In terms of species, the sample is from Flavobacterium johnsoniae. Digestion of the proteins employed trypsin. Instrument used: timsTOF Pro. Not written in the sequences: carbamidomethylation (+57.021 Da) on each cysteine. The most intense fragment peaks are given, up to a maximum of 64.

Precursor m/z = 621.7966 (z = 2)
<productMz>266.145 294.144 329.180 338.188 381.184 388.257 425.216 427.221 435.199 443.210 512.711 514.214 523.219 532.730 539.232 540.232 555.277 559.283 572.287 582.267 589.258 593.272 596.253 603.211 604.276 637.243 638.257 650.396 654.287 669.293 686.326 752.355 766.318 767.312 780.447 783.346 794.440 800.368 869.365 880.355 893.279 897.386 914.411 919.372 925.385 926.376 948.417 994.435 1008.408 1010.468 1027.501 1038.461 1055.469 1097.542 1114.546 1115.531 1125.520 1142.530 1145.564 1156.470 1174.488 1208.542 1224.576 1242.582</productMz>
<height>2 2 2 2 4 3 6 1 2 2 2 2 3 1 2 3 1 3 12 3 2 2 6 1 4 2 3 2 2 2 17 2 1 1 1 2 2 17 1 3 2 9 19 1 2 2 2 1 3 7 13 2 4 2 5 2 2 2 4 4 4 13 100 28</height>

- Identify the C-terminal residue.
  The residue is arginine (R).

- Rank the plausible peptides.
  QSLNNNFSYR (prob. 99%)

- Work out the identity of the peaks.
  b3 = 329.180 | y2 = 338.188 | y3 = 425.216 | b5-17 = 540.232 | y4 = 572.287 | b6-17 = 654.287 | y5-17 = 669.293 | y5 = 686.326 | y6-17 = 783.346 | y6 = 800.368 | y7-17 = 897.386 | y7 = 914.411 | y8-17 = 1010.468 | y8 = 1027.501 | y9 = 1114.546

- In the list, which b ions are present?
  b3.

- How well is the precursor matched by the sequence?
  Since the calculated m/z is 621.7967, the error works out to -0.2 ppm.

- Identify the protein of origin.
  TonB-dependent receptor (Fjoh_2098, A5FI41), residues 241 to 250.